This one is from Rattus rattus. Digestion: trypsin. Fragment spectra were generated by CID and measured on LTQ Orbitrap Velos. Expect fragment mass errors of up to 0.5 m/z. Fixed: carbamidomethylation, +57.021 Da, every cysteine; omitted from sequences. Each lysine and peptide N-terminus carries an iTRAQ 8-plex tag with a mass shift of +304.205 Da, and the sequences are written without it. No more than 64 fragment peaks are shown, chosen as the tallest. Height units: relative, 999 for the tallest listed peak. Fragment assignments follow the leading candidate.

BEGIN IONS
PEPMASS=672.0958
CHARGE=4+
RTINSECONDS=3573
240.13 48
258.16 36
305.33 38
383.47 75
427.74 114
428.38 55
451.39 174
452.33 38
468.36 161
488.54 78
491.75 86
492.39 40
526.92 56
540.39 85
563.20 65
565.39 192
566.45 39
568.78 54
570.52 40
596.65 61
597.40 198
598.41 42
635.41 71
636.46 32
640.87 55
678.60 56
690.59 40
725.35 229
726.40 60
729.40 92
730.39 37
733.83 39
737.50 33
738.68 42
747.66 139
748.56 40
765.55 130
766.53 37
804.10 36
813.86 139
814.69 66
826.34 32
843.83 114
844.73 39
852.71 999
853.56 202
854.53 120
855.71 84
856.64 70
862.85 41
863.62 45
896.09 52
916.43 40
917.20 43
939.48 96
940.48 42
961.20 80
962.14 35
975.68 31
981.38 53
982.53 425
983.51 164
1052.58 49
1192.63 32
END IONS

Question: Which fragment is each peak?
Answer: 451.39 [y1 +K]; 565.39 [y2 +N]; 765.55 [y4 +LS]; 975.68 [y6 +PI]; 690.59 [y9++ +CDE]; 747.66 [y10++ +N]; 804.10 [y11++ +L]; 852.71 [y12++ +P]; 468.36 [b1 +Y]; 597.40 [b2 +E]; 725.35 [b3 +Q]; 427.74 [b4++ +E]; 982.53 [b5 +Q]; 540.39 [b6++ +P]; 1192.63 [b7 +L]; 961.20 [b13++]; 635.41 [y3-NH3]; 452.33 [y1 isotope]; 566.45 [y2 isotope]; 598.41 [b2 isotope]; 636.46 [y3-NH3 isotope]; 726.40 [b3 isotope]; 766.53 [y4 isotope]; 983.51 [b5 isotope]

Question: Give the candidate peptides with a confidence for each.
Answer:
1) YEQEQPLNCDEPILSNK: 99%